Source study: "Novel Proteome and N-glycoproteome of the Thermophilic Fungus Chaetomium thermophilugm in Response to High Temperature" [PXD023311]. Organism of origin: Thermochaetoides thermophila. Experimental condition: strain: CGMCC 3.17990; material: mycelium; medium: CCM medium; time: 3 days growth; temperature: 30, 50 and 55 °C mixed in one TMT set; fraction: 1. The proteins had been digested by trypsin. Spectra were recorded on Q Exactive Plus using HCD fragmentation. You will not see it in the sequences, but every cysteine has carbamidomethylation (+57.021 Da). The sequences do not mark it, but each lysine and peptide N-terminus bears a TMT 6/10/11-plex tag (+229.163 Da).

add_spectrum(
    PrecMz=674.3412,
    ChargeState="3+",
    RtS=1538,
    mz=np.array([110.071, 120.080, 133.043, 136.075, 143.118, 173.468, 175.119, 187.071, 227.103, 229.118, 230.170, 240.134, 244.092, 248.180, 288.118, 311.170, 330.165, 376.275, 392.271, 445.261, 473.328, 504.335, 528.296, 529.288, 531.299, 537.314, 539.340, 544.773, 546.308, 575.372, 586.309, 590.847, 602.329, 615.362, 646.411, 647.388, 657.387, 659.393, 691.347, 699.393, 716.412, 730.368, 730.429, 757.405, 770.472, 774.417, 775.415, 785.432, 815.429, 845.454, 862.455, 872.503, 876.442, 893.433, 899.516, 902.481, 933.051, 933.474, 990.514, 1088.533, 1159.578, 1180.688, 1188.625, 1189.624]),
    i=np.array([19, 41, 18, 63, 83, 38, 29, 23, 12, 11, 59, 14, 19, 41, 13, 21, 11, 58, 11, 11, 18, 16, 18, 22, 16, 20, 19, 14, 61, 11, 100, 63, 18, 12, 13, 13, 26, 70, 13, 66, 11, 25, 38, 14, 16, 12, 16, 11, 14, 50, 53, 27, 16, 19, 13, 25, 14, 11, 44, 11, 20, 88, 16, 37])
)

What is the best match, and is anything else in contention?
- GSATIADGEGAYIGPWAR, probability 0.90

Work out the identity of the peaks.
- 175.119: y1
- 529.288: y4
- 586.309: y5
- 699.393: y6
- 862.455: y7
- 990.514: y9
- 445.261: b3
- 546.308: b4
- 659.393: b5
- 730.429: b6
- 845.454: b7
- 902.481: b8
- 1088.533: b10
- 1159.578: b11
- 528.296: b4-H2O
- 244.092: int ADG
- 136.075: imm. Y
- 230.170: whole tag

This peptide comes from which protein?
Uncharacterized protein (CTHT_0017830, G0S2N1, Chaetomium thermophilum), residues 123 to 140.

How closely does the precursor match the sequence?
Taking 674.3478 as the calculated m/z, the error equals -9.8 ppm.

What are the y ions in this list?
y1, y4, y5, y6, y7 and y9.

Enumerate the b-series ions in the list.
b3, b4, b5, b6, b7, b8, b10 and b11.